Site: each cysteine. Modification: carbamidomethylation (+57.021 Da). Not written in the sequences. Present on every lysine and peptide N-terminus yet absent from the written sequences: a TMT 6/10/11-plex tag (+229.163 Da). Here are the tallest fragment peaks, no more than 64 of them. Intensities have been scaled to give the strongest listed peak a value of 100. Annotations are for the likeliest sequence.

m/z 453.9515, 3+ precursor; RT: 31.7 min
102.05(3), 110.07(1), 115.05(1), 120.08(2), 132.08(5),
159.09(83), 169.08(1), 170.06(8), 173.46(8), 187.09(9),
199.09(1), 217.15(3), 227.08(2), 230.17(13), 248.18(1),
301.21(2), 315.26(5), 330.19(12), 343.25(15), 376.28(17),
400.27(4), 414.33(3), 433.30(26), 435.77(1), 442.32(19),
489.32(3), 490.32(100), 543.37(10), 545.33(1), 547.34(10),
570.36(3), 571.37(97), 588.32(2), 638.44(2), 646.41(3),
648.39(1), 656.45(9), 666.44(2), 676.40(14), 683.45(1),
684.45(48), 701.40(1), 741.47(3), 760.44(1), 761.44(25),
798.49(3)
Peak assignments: y1 +K at 376.28; y2 +G at 433.30; y2 2+ at 217.15; y3 +G at 490.32; y4 +W at 676.40; b1 +L at 343.25; b2 +V at 442.32; b3 +E at 571.37; b4 +L at 684.45; y4-NH3 2+ at 330.19; b4-H2O at 666.44; a1 at 315.26; a2 at 414.33; a3 at 543.37; a4 at 656.45; internal GG at 115.05; imm. E at 102.05; imm. W at 159.09; intact tag at 230.17
Potential peptides:
  LVELWGGK (confident, 99%)
Modified residues: only the fixed ones
Elemental formula: C59[13C]8H108N12[15N]2O15
Theoretical neutral mass: 1358.8328 Da
Error: -0.1 ppm
Share of listed intensity explained: 82%
Source protein: Exportin-T (XPOT, O43592)
Position in protein: 852-859
Species: Homo sapiens
Neutral mass: 1358.833 Da

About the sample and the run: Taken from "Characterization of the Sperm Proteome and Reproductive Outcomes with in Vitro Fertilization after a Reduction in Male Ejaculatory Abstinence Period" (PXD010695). Taxonomy: Homo sapiens. Sample conditions: material: sperm from semen; clinical group: normal. The digesting enzyme was trypsin. Instrument: Orbitrap Fusion (fragmentation by HCD).